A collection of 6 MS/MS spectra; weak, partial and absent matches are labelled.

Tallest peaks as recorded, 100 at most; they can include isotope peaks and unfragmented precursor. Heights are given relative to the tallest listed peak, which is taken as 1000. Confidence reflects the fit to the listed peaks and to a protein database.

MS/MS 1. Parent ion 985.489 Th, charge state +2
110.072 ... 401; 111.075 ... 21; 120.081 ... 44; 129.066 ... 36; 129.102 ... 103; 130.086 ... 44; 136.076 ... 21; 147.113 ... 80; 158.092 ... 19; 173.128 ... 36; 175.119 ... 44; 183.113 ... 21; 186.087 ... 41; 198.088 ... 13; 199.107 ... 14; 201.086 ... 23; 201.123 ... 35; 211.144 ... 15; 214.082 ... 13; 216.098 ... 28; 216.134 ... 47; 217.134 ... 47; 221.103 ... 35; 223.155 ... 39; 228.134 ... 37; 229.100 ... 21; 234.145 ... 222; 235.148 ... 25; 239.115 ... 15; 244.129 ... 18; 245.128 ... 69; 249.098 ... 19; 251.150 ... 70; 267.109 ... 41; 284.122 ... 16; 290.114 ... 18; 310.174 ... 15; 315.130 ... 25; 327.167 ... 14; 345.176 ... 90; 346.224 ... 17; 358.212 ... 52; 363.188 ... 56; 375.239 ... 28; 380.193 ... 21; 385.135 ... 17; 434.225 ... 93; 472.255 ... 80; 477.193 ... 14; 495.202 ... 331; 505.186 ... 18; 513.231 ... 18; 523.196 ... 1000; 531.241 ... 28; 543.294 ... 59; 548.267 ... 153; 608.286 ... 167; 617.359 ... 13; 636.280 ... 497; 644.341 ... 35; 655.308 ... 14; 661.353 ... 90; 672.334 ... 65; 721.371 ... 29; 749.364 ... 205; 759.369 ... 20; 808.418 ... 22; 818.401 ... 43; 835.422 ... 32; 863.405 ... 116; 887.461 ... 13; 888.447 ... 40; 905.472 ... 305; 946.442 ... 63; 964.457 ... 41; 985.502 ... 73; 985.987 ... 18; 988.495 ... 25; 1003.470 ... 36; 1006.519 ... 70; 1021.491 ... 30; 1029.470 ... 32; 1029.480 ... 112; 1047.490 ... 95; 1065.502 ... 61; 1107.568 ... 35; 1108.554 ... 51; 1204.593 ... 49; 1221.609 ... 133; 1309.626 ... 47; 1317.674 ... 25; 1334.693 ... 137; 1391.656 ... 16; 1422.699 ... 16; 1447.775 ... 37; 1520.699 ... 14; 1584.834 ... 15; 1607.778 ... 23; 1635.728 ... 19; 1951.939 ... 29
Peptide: C[Pyro-carbamidomethyl]IEHLINTTPFLNAESK
How sure: likely
Precursor neutral mass: 1968.963 Da
Assigned peaks:
* 110.07 = imm H
* 111.08 = imm H iso1
* 120.08 = imm F
* 129.10 = y1-H2O
* 130.09 = y1-NH3
* 147.11 = y1
* 158.09 = int NA-CO
* 186.09 = int NA
* 198.09 = int NT-H2O
* 199.11 = int TP
* 201.09 = int AE
* 216.10 = int NT
* 216.13 = y2-H2O
* 217.13 = int PF-CO
* 223.16 = int HL-CO
* 228.13 = int IN
* 229.10 = a2
* 234.15 = y2
* 235.15 = y2 iso1
* 239.12 = int EH-CO
* 245.13 = int PF
* 249.10 = int EH-H2O
* 251.15 = int HL
* 267.11 = int EH
* 315.13 = int NAE
* 345.18 = y3-H2O
* 358.21 = int PFL
* 363.19 = y3
* 380.19 = int IEH
* 434.23 = y4
* 472.26 = int PFLN
* 495.20 = a4
* 505.19 = b4-H2O
* 523.20 = b4
* 531.24 = y5-NH3
* 543.29 = int PFLNA
* 548.27 = y5
* 608.29 = a5
* 636.28 = b5
* 661.35 = y6
* 672.33 = int PFLNAE
* 721.37 = a6
* 749.36 = b6
* 808.42 = y7
* 863.41 = b7
* 887.46 = y8-H2O
* 888.45 = y8-NH3
* 905.47 = y8
* 946.44 = b8-H2O
* 964.46 = b8
* 1006.52 = y9
* 1047.49 = b9-H2O
* 1065.50 = b9
* 1107.57 = y10
* 1204.59 = y11-NH3
* 1221.61 = y11
* 1309.63 = b11
* 1317.67 = y12-NH3
* 1334.69 = y12
* 1422.70 = b12
* 1447.78 = y13
* 1584.83 = y14
* 1607.78 = b14

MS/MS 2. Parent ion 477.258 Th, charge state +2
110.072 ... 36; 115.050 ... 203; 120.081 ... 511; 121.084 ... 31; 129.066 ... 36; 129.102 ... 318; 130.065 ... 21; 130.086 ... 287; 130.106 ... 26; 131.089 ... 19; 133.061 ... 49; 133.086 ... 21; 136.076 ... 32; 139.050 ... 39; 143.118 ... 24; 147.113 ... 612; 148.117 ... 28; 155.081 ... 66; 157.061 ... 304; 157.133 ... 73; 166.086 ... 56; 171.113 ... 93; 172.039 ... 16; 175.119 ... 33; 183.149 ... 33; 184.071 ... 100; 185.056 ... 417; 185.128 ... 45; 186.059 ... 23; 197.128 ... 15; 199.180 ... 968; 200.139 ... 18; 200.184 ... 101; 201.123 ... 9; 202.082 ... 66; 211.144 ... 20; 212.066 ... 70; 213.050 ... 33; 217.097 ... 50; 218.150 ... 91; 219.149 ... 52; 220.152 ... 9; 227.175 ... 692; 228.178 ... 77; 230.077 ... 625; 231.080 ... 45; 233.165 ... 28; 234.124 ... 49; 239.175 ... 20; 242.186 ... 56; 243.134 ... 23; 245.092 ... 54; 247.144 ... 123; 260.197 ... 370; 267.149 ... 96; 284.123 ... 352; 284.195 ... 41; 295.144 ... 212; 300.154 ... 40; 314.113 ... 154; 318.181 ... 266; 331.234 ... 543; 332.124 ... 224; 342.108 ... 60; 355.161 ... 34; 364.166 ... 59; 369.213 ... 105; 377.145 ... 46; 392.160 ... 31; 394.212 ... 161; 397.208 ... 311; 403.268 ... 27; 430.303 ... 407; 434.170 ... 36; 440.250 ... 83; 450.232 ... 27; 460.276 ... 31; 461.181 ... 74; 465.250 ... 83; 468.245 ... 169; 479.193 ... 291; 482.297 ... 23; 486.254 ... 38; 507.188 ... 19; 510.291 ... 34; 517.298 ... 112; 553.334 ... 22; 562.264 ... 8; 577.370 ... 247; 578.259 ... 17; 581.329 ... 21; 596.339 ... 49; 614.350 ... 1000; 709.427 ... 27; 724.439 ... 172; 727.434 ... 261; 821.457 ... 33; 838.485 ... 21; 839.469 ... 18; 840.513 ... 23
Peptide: NN[Deamidated]FFVALK
How sure: probable
Lower-ranked matches: N[Deamidated]NFFVALK (unlikely)
Same sequence; the site is what is uncertain.
Elemental formula: C46H68N10O12 | Monoisotopic mass: 952.5018 Da | Intensity explained: 38% | Bond coverage: 7 of 7 | Precursor neutral mass: 952.501 Da | Stretches of unproven order: none
Assigned peaks for the first candidate:
* 120.08 = imm F
* 121.08 = imm F iso1
* 129.10 = y1-H2O
* 130.09 = y1-NH3
* 130.11 = y1-H2O iso1
* 131.09 = y1-NH3 iso1
* 147.11 = y1
* 148.12 = y1 iso1
* 202.08 = a2
* 212.07 = b2-H2O
* 213.05 = b2-NH3
* 230.08 = b2
* 231.08 = b2 iso1
* 242.19 = y2-H2O
* 260.20 = y2
* 284.20 = int VAL
* 318.18 = int FVA
* 331.23 = y3
* 377.15 = b3
* 394.21 = int FFV
* 430.30 = y4
* 465.25 = int FFVA
* 507.19 = b4-NH3
* 577.37 = y5
* 724.44 = y6
* 839.47 = y7

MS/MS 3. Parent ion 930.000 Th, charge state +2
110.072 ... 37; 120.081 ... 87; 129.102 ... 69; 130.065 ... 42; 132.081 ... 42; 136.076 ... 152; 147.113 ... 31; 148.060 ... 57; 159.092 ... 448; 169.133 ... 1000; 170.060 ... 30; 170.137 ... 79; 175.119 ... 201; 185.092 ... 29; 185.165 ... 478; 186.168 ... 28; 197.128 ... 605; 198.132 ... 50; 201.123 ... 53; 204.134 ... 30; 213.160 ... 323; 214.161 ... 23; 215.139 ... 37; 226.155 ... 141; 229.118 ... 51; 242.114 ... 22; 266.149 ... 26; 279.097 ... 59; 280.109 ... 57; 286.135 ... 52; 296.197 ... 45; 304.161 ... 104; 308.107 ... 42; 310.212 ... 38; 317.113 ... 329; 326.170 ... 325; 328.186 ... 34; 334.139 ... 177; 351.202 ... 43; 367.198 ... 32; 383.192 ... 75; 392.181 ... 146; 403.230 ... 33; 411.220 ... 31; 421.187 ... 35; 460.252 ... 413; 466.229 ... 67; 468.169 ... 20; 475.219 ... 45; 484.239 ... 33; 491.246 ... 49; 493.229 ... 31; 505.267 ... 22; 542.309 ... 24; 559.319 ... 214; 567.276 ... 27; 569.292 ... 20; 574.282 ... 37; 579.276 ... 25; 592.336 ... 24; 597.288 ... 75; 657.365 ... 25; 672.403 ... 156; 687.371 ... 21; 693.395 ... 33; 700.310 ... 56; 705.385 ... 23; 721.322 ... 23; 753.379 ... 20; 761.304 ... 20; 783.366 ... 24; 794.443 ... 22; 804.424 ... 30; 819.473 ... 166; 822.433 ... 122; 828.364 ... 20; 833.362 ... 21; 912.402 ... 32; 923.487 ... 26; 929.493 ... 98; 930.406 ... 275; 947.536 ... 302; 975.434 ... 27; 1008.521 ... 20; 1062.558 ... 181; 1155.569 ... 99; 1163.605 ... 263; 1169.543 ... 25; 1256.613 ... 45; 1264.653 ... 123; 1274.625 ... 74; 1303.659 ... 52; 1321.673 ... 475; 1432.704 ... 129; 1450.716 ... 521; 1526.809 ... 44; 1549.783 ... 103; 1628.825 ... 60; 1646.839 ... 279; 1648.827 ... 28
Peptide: IVPVEGTTDQFLVGVER
How sure: confident
Elemental formula: C83H135N21O27 | Monoisotopic mass: 1857.9836 Da | Intensity explained: 64% | Bond coverage: 15 of 16 | Precursor neutral mass: 1857.985 Da | Stretches of unproven order: I1-V2
Assigned peaks:
* 120.08 = imm F
* 169.13 = int VP-CO
* 170.14 = int VP-CO iso1
* 175.12 = y1
* 185.17 = a2
* 186.17 = a2 iso1
* 197.13 = int VP
* 198.13 = int VP iso1
* 201.12 = int VE-CO
* 213.16 = b2
* 214.16 = b2 iso1
* 229.12 = int VE
* 296.20 = int VPV
* 304.16 = y2
* 310.21 = b3
* 326.17 = int PVE
* 383.19 = int PVEG
* 403.23 = y3
* 460.25 = y4
* 484.24 = int PVEGT
* 559.32 = y5
* 672.40 = y6
* 819.47 = y7
* 947.54 = y8
* 1062.56 = y9
* 1163.61 = y10
* 1264.65 = y11
* 1303.66 = y12-H2O
* 1321.67 = y12
* 1432.70 = y13-H2O
* 1450.72 = y13
* 1549.78 = y14
* 1628.83 = y15-H2O
* 1646.84 = y15

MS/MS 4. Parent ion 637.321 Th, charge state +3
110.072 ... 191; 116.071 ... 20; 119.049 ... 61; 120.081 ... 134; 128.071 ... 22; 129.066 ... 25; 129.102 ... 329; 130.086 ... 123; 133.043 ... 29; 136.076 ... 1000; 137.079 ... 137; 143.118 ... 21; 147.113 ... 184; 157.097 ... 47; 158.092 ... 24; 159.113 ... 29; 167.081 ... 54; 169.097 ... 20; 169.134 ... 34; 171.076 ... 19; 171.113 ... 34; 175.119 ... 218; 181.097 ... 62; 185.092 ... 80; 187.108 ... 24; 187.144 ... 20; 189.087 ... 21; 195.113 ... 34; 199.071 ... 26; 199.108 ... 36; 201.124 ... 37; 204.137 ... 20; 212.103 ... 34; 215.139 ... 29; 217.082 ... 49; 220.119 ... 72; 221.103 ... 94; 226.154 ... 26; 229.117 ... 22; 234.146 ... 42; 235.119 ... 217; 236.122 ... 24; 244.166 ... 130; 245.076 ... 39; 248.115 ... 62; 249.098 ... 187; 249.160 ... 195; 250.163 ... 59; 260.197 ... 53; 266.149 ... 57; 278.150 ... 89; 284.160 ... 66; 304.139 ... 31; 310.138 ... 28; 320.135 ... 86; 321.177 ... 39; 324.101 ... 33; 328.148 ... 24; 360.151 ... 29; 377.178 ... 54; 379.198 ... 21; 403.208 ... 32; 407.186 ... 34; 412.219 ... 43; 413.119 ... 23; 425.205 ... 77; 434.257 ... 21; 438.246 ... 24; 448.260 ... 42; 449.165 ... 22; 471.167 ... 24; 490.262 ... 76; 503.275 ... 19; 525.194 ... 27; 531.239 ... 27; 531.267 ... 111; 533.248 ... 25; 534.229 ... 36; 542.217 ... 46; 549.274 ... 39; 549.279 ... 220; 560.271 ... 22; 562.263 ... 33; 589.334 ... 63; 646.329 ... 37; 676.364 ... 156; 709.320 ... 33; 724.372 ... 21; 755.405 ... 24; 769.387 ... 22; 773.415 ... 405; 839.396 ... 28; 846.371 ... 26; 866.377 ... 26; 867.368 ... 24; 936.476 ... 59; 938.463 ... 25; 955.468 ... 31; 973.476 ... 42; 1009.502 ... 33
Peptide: HPSVQPPTEYPSVLSDR isolated at M+1
How sure: confident
Elemental formula: C84H129N23O28 | Monoisotopic mass: 1907.9377 Da | Intensity explained: 56% | Bond coverage: 10 of 16 | Precursor neutral mass: 1908.941 Da (M+1 peak) | Stretches of unproven order: H1-P2, S3-Q5, P7-E9, S15-D16
Assigned peaks:
* 110.07 = imm H
* 136.08 = imm Y
* 137.08 = imm Y iso1
* 157.10 = int PS-CO
* 158.09 = y1-NH3
* 159.11 = int SV-CO
* 167.08 = int PS-H2O
* 169.10 = int SV-H2O
* 171.11 = int PT-CO
* 175.12 = y1
* 181.10 = int PT-H2O
* 185.09 = int PS
* 187.11 = int SV
* 195.11 = int PP
* 199.11 = int PT
* 201.12 = int LS
* 235.12 = b2
* 236.12 = b2 iso1
* 266.15 = int PSV-H2O
* 284.16 = int PSV
* 304.14 = b3-H2O
* 310.14 = int PTE-H2O
* 328.15 = int PTE
* 360.15 = y3-NH3
* 377.18 = y3
* 403.21 = b4-H2O
* 412.22 = int PSVQ
* 425.21 = int PPTE
* 490.26 = y4
* 531.27 = b5-H2O
* 549.28 = b5
* 589.33 = y5
* 646.33 = b6
* 676.36 = y6
* 755.41 = y7-H2O
* 773.42 = y7
* 936.48 = y8
* 955.47 = b9-H2O
* 973.48 = b9

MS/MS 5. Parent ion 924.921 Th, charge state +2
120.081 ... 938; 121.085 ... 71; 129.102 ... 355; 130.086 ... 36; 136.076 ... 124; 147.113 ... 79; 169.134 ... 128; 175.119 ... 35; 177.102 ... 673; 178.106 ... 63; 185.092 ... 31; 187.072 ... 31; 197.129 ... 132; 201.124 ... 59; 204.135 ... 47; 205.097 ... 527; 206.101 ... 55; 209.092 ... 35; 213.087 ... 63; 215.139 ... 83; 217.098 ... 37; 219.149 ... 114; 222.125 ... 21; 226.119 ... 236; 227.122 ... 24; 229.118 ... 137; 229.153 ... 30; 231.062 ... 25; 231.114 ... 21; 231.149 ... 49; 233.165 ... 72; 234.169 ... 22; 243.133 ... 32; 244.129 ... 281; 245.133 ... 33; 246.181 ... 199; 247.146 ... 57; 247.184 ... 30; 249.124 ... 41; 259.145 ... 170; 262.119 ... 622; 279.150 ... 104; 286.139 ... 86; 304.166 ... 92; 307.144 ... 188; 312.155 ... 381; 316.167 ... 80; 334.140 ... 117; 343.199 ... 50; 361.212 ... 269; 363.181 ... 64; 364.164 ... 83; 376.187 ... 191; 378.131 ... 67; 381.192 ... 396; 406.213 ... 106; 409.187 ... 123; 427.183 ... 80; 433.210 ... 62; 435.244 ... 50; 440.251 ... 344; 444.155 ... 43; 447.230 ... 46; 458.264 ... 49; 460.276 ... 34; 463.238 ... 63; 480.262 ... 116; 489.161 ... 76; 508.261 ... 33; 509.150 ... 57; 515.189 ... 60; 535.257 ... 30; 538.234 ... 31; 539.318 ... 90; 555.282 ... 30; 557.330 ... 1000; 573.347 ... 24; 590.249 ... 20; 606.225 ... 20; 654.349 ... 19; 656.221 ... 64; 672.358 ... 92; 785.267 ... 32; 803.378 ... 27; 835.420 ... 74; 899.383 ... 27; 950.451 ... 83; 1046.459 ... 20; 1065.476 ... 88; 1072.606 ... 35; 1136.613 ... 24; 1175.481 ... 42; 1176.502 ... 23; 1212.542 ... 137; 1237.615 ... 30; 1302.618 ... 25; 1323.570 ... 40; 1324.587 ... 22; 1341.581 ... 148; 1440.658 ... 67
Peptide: GFGFVEFDDYDPVDKV
How sure: confident
Elemental formula: C87H117N17O28 | Monoisotopic mass: 1847.8254 Da | Intensity explained: 73% | Bond coverage: 13 of 15 | Precursor neutral mass: 1847.827 Da | Stretches of unproven order: G1-F2, K15-V16
Assigned peaks:
* 120.08 = imm F
* 121.09 = imm F iso1
* 136.08 = imm Y
* 169.13 = int PV-CO
* 177.10 = a2
* 178.11 = a2 iso1
* 185.09 = int DP-CO
* 197.13 = int PV
* 201.12 = int VE-CO
* 205.10 = b2
* 206.10 = b2 iso1
* 213.09 = int DP
* 219.15 = int FV-CO
* 229.12 = int VE
* 229.15 = y2-NH3
* 231.06 = int DD
* 244.13 = int DK
* 245.13 = int DK iso1
* 246.18 = y2
* 247.15 = int FV
* 247.18 = y2 iso1
* 262.12 = b3
* 304.17 = int GFV
* 312.16 = int DPV
* 343.20 = y3-H2O
* 361.21 = y3
* 376.19 = int FVE
* 378.13 = int FDD
* 381.19 = a4
* 409.19 = b4
* 427.18 = int DPVD
* 433.21 = int GFVE
* 440.25 = int PVDK
* 460.28 = y4
* 480.26 = a5
* 508.26 = b5
* 509.15 = int DDYD
* 539.32 = y5-H2O
* 557.33 = y5
* 654.35 = y6-H2O
* 672.36 = y6
* 835.42 = y7
* 950.45 = y8
* 1065.48 = y9
* 1212.54 = y10
* 1323.57 = y11-H2O
* 1341.58 = y11
* 1440.66 = y12

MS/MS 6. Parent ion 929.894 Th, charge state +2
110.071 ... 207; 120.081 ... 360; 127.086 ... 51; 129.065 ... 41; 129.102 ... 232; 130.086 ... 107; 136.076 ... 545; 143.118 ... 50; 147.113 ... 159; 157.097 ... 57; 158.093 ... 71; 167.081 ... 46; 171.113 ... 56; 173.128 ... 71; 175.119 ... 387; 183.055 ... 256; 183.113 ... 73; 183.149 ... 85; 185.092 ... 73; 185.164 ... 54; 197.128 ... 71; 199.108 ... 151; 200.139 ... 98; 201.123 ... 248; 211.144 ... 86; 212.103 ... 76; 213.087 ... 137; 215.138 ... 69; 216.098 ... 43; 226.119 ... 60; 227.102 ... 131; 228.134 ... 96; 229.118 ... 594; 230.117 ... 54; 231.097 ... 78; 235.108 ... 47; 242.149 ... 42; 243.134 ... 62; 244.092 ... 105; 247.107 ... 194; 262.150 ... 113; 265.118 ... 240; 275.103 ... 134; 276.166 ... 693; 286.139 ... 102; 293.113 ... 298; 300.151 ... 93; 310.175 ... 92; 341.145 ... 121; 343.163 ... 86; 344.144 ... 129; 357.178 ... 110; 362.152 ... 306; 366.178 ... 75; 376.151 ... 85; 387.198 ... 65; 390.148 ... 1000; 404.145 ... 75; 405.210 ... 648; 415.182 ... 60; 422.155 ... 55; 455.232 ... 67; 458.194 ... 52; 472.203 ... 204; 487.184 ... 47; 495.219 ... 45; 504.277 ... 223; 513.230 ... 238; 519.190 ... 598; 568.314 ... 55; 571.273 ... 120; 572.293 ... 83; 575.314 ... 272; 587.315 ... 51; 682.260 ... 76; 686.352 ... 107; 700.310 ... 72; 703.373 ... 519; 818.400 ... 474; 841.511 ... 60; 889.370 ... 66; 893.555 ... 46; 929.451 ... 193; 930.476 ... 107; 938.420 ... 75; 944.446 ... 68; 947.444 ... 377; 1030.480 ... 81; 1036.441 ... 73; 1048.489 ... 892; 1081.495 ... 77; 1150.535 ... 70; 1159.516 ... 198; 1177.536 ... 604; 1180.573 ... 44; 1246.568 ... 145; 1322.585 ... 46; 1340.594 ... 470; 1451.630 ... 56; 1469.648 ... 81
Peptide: C[Pyro-carbamidomethyl]FVEYETEDQAVETR
How sure: likely
Precursor neutral mass: 1857.773 Da
Assigned peaks:
* 120.08 = imm F
* 136.08 = imm Y
* 143.12 = int AV-CO
* 158.09 = y1-NH3
* 171.11 = int AV
* 175.12 = y1
* 201.12 = int VE-CO
* 213.09 = int ET-H2O
* 216.10 = int DQ-CO
* 229.12 = int VE
* 231.10 = int ET
* 244.09 = int DQ
* 265.12 = int EY-CO
* 275.10 = int EY-H2O
* 276.17 = y2
* 293.11 = int EY
* 362.15 = a3
* 387.20 = y3-H2O
* 390.15 = b3
* 404.15 = int EYE-H2O
* 405.21 = y3
* 422.16 = int EYE
* 504.28 = y4
* 519.19 = b4
* 575.31 = y5
* 682.26 = b5
* 686.35 = y6-NH3
* 703.37 = y6
* 818.40 = y7
* 947.44 = y8
* 1030.48 = y9-H2O
* 1048.49 = y9
* 1159.52 = y10-H2O
* 1177.54 = y10
* 1322.59 = y11-H2O
* 1340.59 = y11
* 1451.63 = y12-H2O
* 1469.65 = y12

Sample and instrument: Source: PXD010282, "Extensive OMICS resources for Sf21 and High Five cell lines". Organisms in this study: Spodoptera frugiperda and Trichoplusia ni. Digestion: trypsin. These are deconvoluted peaks, so an ion of higher charge, the precursor included, can appear at its 1+ m/z.